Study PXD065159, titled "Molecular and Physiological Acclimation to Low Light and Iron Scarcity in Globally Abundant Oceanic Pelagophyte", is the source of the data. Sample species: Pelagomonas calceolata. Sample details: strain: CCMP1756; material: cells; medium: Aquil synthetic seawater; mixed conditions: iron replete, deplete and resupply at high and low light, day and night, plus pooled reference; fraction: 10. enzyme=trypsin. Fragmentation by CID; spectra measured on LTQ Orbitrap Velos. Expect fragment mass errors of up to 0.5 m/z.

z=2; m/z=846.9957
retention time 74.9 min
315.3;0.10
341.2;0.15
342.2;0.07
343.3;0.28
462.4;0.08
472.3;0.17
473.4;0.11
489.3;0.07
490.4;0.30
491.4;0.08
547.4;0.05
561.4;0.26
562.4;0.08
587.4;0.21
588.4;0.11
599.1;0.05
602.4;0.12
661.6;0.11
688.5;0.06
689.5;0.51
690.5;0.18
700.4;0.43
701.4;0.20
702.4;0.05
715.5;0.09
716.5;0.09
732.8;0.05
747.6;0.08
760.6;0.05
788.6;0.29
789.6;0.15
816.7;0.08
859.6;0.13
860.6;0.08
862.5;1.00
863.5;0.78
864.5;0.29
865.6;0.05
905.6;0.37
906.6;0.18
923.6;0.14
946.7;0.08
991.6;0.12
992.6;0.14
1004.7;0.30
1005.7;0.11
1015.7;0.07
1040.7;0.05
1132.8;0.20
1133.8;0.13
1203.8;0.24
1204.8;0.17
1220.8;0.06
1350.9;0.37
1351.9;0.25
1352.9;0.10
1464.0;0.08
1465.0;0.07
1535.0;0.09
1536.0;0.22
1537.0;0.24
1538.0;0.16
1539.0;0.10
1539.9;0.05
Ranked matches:
1. [TMT6plex]-LFAQVASSLTASLR: 0.99
Modified residues: a TMT 6/10/11-plex tag on the N-terminus
Elemental formula: C73[13C]4H130N19[15N]O22
Calculated monoisotopic mass: 1691.9773 Da
Share of listed intensity explained: 49%
Bonds covered: 8 of 13
Marked peaks:
y5 547.4
y7 747.6
y9 905.6
y10 1004.7
y11 1132.8
y12 1203.8
y12++ 602.4
y13 1350.9
b1 343.3
b2 490.4
b3 561.4
b4 689.5
b5 788.6
b6 859.6
b7 946.7
y8-H2O 816.7
b8-H2O 1015.7
a1 315.3
a2 462.4
a4 661.6
a5 760.6
b2 M+1 491.4
b3 M+1 562.4
b4 M+1 690.5
b5 M+1 789.6
b6 M+1 860.6
y9 M+1 906.6
y10 M+1 1005.7
y11 M+1 1133.8
y12 M+1 1204.8
y13 M+1 1351.9